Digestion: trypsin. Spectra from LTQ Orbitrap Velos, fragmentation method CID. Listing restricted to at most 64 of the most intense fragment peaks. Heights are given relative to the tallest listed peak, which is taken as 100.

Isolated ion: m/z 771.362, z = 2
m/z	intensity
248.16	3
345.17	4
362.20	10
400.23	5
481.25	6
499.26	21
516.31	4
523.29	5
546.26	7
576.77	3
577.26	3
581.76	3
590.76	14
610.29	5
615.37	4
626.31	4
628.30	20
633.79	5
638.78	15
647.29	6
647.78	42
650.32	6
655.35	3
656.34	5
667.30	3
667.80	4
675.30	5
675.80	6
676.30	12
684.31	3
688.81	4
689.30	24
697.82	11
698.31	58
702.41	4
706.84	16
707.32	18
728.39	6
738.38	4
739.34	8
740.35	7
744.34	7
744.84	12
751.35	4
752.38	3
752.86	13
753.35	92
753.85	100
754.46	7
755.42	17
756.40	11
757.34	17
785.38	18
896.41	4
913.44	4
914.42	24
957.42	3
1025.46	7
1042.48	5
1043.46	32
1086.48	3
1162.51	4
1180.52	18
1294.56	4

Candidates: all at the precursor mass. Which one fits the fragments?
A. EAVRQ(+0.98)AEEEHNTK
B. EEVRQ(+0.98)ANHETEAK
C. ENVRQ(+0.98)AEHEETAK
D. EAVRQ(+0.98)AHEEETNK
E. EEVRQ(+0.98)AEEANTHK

Final answer: A, EAVRQ(+0.98)AEEEHNTK. Tally of matched b and y ions: 16 for A, 2 for B, 6 for C, 8 for D and 4 for E.

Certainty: high, 98%
Assigned peaks:
248.16 → y2
362.20 → y3
499.26 → y4
628.30 → y5
757.34 → y6
957.42 → y8
706.84 → y12++
656.34 → b6
785.38 → b7
914.42 → b8
1043.46 → b9
1180.52 → b10
590.76 → b10++
1294.56 → b11
647.78 → b11++
698.31 → b12++
345.17 → y3-NH3
481.25 → y4-H2O
610.29 → y5-H2O
739.34 → y6-H2O
896.41 → b8-H2O
1025.46 → b9-H2O
1162.51 → b10-H2O
581.76 → b10-H2O++
638.78 → b11-H2O++
689.30 → b12-H2O++